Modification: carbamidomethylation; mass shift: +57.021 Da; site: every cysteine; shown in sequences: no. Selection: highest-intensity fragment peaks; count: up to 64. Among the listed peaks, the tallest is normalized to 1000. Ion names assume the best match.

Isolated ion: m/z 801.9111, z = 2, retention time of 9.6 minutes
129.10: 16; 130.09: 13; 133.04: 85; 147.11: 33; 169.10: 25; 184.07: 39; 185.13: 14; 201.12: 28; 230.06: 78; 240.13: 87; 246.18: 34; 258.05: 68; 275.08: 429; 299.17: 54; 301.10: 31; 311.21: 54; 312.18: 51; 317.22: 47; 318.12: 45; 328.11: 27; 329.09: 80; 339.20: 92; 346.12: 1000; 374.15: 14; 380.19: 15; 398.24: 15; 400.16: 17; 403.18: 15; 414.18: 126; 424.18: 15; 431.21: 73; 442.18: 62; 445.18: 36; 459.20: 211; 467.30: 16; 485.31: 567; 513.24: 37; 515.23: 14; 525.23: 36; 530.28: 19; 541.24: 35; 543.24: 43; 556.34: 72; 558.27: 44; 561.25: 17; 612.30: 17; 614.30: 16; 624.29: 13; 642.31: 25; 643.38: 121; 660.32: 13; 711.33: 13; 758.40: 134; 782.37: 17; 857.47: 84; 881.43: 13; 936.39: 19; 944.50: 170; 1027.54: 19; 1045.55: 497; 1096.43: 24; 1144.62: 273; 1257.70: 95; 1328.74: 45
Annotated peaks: y1 +K = 147.11; y2 +V = 246.18; y3 +A = 317.22; y5 +PA = 485.31; y6 +A = 556.34; y7 +S = 643.38; y8 +D = 758.40; y9 +V = 857.47; y10 +S = 944.50; y11 +T = 1045.55; y12 +V = 1144.62; y13 +L = 1257.70; y14 +A = 1328.74; b2 +CN = 275.08; b3 +A = 346.12; b4 +L = 459.20; b5 +V = 558.27; y1-H2O = 129.10; y1-NH3 = 130.09; y11-H2O = 1027.54; b2-NH3 = 258.05; b3-H2O = 328.11; b3-NH3 = 329.09; b5-NH3 = 541.24; a1 = 133.04; a3 = 318.12; a4 = 431.21; a5 = 530.28; internal AP = 169.10; internal AL = 185.13; internal VT = 201.12; internal APA = 240.13; internal NAL = 299.17; internal PAAV = 339.20; internal NALV = 398.24; internal TSVD = 403.18
Peptide: CNALVTSVDSAPAAVK
Match probability: 0.99
Calculated mass: 1601.8083 Da; Precursor neutral mass: 1601.808 Da; Order taken from the database: C1-N2, P12-A13

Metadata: Enzyme: trypsin. Data were collected on Orbitrap Fusion Lumos.